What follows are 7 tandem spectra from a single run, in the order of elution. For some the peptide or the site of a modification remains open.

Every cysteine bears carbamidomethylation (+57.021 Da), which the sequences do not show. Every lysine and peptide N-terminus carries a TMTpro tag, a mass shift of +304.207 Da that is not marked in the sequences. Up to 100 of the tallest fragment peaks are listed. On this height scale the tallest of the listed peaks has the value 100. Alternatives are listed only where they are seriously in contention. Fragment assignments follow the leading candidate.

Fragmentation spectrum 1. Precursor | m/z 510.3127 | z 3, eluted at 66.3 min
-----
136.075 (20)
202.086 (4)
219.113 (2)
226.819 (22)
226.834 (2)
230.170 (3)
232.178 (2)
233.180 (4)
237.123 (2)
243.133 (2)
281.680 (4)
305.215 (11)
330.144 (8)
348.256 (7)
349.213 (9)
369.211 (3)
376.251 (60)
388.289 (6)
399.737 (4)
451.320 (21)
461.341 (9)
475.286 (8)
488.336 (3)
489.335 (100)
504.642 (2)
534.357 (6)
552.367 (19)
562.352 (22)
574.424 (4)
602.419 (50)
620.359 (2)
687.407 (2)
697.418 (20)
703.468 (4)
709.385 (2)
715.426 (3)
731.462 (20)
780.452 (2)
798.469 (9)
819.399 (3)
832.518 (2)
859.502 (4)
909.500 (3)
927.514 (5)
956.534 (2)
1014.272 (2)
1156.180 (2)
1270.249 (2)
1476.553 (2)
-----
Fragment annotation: -
Call: not identified

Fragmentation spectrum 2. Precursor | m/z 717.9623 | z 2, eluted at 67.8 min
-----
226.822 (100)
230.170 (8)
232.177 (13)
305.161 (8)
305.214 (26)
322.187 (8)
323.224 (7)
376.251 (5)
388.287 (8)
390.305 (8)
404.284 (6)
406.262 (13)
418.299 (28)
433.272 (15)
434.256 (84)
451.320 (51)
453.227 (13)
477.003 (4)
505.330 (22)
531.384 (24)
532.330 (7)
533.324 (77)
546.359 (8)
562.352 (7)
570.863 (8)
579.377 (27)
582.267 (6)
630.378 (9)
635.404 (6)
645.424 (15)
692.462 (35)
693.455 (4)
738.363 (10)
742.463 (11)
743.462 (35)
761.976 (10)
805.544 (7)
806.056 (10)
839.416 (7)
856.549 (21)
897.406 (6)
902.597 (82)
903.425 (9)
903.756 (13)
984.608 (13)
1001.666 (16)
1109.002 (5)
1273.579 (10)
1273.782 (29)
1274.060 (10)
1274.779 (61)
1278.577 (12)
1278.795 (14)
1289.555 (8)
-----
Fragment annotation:
451.32 y(1) +K
579.38 y(2) +Q
692.46 y(3) +L
805.54 y(4) +I
902.60 y(5) +P
1001.67 y(6) +V
434.26 b(1) +Q(deam)
533.32 b(2) +V
630.38 b(3) +P
743.46 b(4) +I
856.55 b(5) +L
984.61 b(6) +Q
562.35 y(2)-NH3
406.26 a(1)
505.33 a(2)
305.21 cleaved tag
Call: Q(deam)VPILQK 0.99

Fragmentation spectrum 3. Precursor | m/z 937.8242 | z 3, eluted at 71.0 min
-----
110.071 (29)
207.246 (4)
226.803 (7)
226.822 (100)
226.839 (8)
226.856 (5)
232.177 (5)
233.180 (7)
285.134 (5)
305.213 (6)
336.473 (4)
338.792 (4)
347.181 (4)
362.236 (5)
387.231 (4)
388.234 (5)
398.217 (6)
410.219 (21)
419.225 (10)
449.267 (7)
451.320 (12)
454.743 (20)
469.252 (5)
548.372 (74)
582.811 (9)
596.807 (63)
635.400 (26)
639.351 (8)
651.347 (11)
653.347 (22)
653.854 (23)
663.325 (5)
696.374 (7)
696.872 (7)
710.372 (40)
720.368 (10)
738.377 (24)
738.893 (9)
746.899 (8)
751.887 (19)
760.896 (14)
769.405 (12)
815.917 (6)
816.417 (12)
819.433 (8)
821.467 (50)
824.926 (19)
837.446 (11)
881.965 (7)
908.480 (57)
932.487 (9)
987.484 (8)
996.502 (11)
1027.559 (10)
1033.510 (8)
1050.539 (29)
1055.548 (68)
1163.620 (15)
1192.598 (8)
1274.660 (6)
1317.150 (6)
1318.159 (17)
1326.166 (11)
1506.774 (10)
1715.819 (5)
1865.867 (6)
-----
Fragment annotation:
451.32 y(1) +K
548.37 y(2) +P
635.40 y(3) +S
821.47 y(5) +GE
1050.54 y(7) +NN(deam)
1163.62 y(8) +L
696.87 y(10)²⁺ +TQ
1506.77 y(11) +N
362.24 b(1) +G
449.27 b(2) +S
651.35 b(4) +MA
738.38 b(5) +S
837.45 b(6) +V
908.48 b(7) +A
1055.55 b(8) +F
1192.60 b(9) +H
596.81 b(9)²⁺
653.35 b(10)²⁺ +L
710.37 b(11)²⁺ +N
760.90 b(12)²⁺ +T
824.93 b(13)²⁺ +Q
1033.51 y(7)-NH3
1274.66 y(9)-NH3
720.37 b(5)-H2O
819.43 b(6)-H2O
751.89 b(12)-H2O²⁺
815.92 b(13)-H2O²⁺
816.42 b(13)-NH3²⁺
987.48 b(16)-NH3²⁺
1027.56 a(8)
285.13 FH internal
398.22 FHL internal
469.25 AFHL internal
110.07 immonium H
305.21 cleaved tag
653.85 b(10)²⁺ 13C
Call: GSMASVAFHLNTQLNN(deam)GESPK 0.98

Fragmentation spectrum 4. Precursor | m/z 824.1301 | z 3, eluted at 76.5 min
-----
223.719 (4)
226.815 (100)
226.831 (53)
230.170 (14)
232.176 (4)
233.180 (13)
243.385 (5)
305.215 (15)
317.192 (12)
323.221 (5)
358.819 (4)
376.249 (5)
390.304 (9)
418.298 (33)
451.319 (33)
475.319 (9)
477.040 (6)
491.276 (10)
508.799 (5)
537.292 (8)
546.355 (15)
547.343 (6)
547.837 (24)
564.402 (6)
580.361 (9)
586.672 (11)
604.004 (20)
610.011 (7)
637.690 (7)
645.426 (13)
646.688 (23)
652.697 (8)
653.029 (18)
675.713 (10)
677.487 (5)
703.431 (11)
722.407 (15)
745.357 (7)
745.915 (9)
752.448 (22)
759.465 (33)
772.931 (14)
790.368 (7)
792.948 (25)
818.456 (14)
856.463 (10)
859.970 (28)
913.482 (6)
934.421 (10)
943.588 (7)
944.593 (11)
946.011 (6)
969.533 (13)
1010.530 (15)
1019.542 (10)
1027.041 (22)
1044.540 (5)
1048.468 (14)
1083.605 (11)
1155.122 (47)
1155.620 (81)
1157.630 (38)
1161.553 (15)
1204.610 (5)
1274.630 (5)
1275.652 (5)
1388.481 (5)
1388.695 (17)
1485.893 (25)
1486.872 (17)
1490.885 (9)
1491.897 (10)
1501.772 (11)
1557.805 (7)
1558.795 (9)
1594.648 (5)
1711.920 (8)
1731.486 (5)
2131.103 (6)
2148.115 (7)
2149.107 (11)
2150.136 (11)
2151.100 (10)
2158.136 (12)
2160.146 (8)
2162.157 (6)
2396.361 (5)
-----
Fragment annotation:
451.32 y(1) +K
580.36 y(2) +E
752.45 y(4) +AT
1388.70 y(10)
1501.77 y(11) +L
1711.92 y(13) +PI
856.46 y(13)²⁺
913.48 y(14)²⁺ +N
1027.04 y(17)²⁺ +GAV
418.30 b(1) +I
475.32 b(2) +G
546.36 b(3) +A
645.43 b(4) +V
759.47 b(5) +N
390.30 a(1)
818.46 prec-NH3³⁺
305.22 cleaved tag
Call: IGAVNPILSQGNIDATEK + a sodium ion in place of a proton (+21.982 Da) (site open) 0.90
Protein's organism: Bdellovibrio bacteriovorus

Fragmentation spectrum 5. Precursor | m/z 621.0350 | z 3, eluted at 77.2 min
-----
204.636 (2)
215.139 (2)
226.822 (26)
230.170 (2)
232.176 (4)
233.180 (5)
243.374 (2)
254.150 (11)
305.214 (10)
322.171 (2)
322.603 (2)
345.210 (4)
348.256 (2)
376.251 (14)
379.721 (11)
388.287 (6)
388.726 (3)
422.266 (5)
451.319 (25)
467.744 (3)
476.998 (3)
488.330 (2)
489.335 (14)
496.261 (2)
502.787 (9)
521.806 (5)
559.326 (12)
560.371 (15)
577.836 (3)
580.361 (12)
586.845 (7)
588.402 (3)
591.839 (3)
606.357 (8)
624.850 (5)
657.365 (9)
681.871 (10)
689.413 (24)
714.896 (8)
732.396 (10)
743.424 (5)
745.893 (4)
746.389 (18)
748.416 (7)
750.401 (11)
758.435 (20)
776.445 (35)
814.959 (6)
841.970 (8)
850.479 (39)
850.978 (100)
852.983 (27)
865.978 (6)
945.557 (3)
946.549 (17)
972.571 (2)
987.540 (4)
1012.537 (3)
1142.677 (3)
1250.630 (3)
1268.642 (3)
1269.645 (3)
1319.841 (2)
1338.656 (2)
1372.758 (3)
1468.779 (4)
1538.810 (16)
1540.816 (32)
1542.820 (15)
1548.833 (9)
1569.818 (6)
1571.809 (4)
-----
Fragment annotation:
451.32 y(1) +K
972.57 y(6)
586.85 y(8)²⁺ +SI
1372.76 y(10) +AE
743.42 y(11)²⁺ +L
376.25 b(1) +A
489.34 b(2) +L
560.37 b(3) +A
689.41 b(4) +E
776.45 b(5) +S
946.55 b(7) +IG
577.84 y(8)-H2O²⁺
758.44 b(5)-H2O
1142.68 b(9)-H2O
348.26 a(1)
305.21 cleaved tag
Call: ALAESIGITVEK with a sodium ion in place of a proton (+21.982 Da); the site is not settled 0.90

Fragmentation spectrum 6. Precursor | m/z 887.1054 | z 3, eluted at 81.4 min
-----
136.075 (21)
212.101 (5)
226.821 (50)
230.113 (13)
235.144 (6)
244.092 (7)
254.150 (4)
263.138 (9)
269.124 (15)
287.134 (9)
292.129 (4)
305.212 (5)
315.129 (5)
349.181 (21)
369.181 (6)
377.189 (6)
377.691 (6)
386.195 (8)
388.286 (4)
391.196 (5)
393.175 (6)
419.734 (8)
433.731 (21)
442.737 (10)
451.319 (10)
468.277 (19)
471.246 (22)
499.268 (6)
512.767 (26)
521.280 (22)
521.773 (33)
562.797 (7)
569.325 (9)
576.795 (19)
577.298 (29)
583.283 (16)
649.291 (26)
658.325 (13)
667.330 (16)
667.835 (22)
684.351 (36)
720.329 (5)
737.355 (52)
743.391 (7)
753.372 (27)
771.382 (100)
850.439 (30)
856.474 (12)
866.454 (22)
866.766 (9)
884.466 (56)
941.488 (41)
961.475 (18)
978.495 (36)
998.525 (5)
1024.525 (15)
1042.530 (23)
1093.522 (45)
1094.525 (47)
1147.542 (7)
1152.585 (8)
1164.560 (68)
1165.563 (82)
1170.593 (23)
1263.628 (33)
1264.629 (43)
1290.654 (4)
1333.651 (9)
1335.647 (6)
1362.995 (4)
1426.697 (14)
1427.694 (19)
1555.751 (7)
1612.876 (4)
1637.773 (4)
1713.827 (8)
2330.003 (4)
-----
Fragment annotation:
468.28 b(1) +Y
569.33 b(2) +T
684.35 b(3) +D
884.47 b(5) +TV
941.49 b(6) +G
1042.53 b(7) +T
1170.59 b(8) +Q
1333.65 b(9) +Y
866.45 b(5)-H2O
1024.53 b(7)-H2O
1152.59 b(8)-H2O
856.47 a(5)
136.08 immonium Y
305.21 cleaved tag
Call: YTDTVGTQYVADQLAMYASTR as its M+1 isotope 0.90

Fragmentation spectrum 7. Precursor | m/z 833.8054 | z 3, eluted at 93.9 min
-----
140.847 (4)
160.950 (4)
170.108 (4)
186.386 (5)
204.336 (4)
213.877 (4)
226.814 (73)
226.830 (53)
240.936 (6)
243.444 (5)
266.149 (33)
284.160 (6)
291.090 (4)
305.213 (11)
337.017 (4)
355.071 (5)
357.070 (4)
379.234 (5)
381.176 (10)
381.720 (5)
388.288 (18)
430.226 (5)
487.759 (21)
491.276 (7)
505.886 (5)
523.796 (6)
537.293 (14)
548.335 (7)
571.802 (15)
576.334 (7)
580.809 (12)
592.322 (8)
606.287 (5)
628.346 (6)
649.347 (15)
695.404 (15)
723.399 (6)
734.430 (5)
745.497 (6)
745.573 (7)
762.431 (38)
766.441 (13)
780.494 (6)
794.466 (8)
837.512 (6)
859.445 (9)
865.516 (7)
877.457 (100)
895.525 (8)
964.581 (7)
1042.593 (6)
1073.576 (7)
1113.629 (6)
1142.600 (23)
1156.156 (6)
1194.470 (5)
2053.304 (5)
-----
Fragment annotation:
780.49 y(4)
895.53 y(5) +D
1042.59 y(6) +F
1113.63 y(7) +A
491.28 b(2) +DA
592.32 b(3) +T
649.35 b(4) +G
762.43 b(5) +I
877.46 b(6) +D
1073.58 b(8) +PV
859.45 b(6)-H2O
1142.60 b(9)-H2O
734.43 a(5)
266.15 PVS-H2O internal
284.16 PVS internal
695.40 FDK internal
766.44 AFDK internal
794.47 FDKV internal
305.21 cleaved tag
Call: DATGIDPVSLIAFDKVVM 0.99

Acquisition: Digestion of the proteins employed trypsin. The mass spectrometer was Orbitrap Fusion Lumos.